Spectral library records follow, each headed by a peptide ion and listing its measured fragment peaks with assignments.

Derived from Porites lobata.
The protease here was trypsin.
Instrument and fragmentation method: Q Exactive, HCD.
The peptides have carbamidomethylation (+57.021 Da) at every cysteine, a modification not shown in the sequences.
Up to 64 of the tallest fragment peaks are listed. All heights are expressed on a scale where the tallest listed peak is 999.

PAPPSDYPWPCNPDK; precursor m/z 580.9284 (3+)
120.08 66
125.07 88
129.10 59 y1-H2O
130.07 48
130.09 38 y1-NH3
136.08 586 Imm-Y
141.10 54 a2
147.11 78 y1
159.08 38
159.09 197 Imm-W
167.08 28
169.10 58 b2
173.13 123
178.05 66
187.07 38
187.11 96
197.13 25
201.12 75
217.13 30
245.13 40
256.14 175 int(PW-CO)
258.09 75 int(PC)
264.13 38 int(PPS-H2O)
278.15 29
281.12 49
282.14 45 int(PPS)
284.14 269 int(PW)
300.12 28 int(PSD)
302.11 31
319.14 45
341.18 25 y3-H2O
359.19 158 y3
365.66 188 y6++
372.13 174 int(PCN)
379.16 32
397.17 431 int(PPSD)
408.19 30
473.24 95 y4
501.25 42
507.23 39 y8++
519.26 41
529.24 61
532.24 42
547.25 39 b6-H2O
560.23 174 int(PPSDY)
565.26 190 b6
584.21 53 int(PCNPD)
633.27 88 y5
700.33 129 a7
710.31 84 b7-H2O
712.31 27 y6-H2O
713.30 30 y6-NH3
728.32 436 b7
730.32 999 y6
763.37 37
819.42 34
825.38 41 b8
876.43 38
898.38 27
916.40 79 y7
918.49 36
949.48 33
959.45 41
1013.45 75 y8
ID confidence: 0.99

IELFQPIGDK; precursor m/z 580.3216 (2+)
84.04 72 Imm-E-H2O
84.08 58 Imm-K-NH3
86.10 999 Imm-L/I
87.06 151
88.04 71 Imm-D
97.39 58
97.40 46
101.07 73 Imm-Q
102.06 99 Imm-E
104.05 72
120.08 350 Imm-F
124.04 365
129.10 100 y1-H2O
130.09 90 y1-NH3
132.08 295
136.08 158
141.07 66
143.12 44
147.11 207 y1
157.06 47
159.09 52
178.05 85
183.15 90 int(PI-CO)
185.13 44
185.16 48
188.04 231
199.18 60
201.09 59
205.06 215
209.06 49
211.14 71 int(PI)
213.16 61
215.14 397 a2
226.08 151
233.16 55
235.11 159
243.11 210
243.13 483 b2
258.12 118
263.10 54
276.13 54 int(FQ)
278.15 113
288.13 62
319.16 79 y3
328.13 59
356.12 48
356.22 63 b3
377.22 61
383.19 49 int(PIGD)
410.21 49
508.26 123
529.30 327 y5
541.25 44
548.30 52
604.37 47
607.33 87
640.33 82 y6-NH3
751.43 43
770.39 105
786.43 54
804.42 113 y7
808.46 125
917.51 148 y8
955.52 180
ID confidence: 0.99

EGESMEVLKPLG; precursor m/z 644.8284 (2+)
102.06 334 a1
104.05 181 Imm-M
110.07 109
120.08 301
129.10 929
130.05 156
130.07 106
130.09 102
136.08 419
147.11 205
157.06 87
157.13 167
169.06 222 b2-H2O
171.08 102
175.12 106
178.05 200
183.15 303
185.13 144
185.16 297
187.07 251 b2
200.14 112
201.09 121
201.12 126
204.13 92
210.03 346
211.14 329
213.16 193
215.14 99
217.08 125
217.14 271
219.08 93
226.15 118
228.13 124
229.12 173
242.15 87
242.19 294
244.17 426
251.07 166
251.10 121
261.09 148
270.11 132
286.18 999 y3
288.13 83
298.10 191 b3-H2O
298.12 112
316.11 98 b3
342.20 113 int(EVL)
348.12 163 int(ESM)
360.16 136 int(MEV)
361.15 86
367.12 260
385.14 301 b4-H2O
414.27 458 y4
422.17 116
440.18 81
447.19 110 int(SMEV)
498.17 148
516.18 97 b5-H2O
527.35 217 y5
561.29 85
626.42 165 y6
690.39 118
755.47 268 y7
775.42 107
ID confidence: 0.99

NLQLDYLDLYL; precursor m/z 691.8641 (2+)
97.39 61
101.07 93 Imm-Q
102.06 44
104.05 28
116.07 13
119.05 41
120.08 149
123.99 27
129.10 69
130.05 14
130.07 36
130.09 26
132.10 58 y1
136.08 999 Imm-Y
143.12 15
147.11 57
150.99 61
159.09 78
166.09 28
173.09 14
173.13 14
178.05 63
183.11 32
183.15 16
185.16 37
187.11 13
199.18 46
200.14 70 a2
201.12 143 int(LD-CO)
204.13 29
210.03 365
211.14 13
212.02 54
215.14 34
217.08 27
228.13 63 b2
229.12 78 int(LD)
233.13 27
242.15 33 int(LQ)
243.13 13
244.17 14
249.16 58
261.12 48
277.15 39 y2-H2O
278.14 16
295.17 177 y2
344.14 15
356.19 82 b3
357.18 26 int(QLD)
392.18 49 int(LDY)
430.23 32
469.28 39 b4
507.21 25 int(DYLD)
531.27 13
584.30 33 b5
620.29 14
730.34 25 b6-NH3
747.37 31 b6
748.35 35
843.42 13 b7-NH3
851.48 13
957.44 46
975.47 56 b8
1004.54 13
ID confidence: 0.99

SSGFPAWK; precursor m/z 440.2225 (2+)
70.07 449 Imm-P
72.08 351
74.06 55
84.04 159
84.08 97 Imm-K-NH3
86.10 694
87.06 46
88.04 43
97.39 27
97.40 83
101.07 86
102.06 313
104.05 109
110.07 26
115.09 42
120.08 834 Imm-F
129.07 401
129.10 203 y1-H2O
130.09 132 y1-NH3
136.08 189
147.08 999 a2
147.11 300 y1
157.06 159 b2-H2O
159.09 195 Imm-W
169.10 136 int(PA)
173.13 96
175.07 540 b2
175.12 49
177.10 150
183.11 60
183.15 150
186.12 41
190.16 292
199.18 62
201.12 132
207.11 118
210.03 26
211.14 155
214.08 323 b3-H2O
217.14 44
232.09 138 b3
244.17 23
247.11 45
249.16 74
251.07 262
251.14 83 y4++
296.15 26
302.15 49 int(GFP)
316.17 42 y2-NH3
324.15 61
331.20 80
333.16 70
333.19 393 y2
351.17 125
355.18 142 int(PAW)
373.19 86 int(GFPA)
384.21 48
404.23 77 y3
501.28 782 y4
531.27 25
559.27 24
571.32 60
648.35 45 y5
705.37 210 y6
ID confidence: 0.99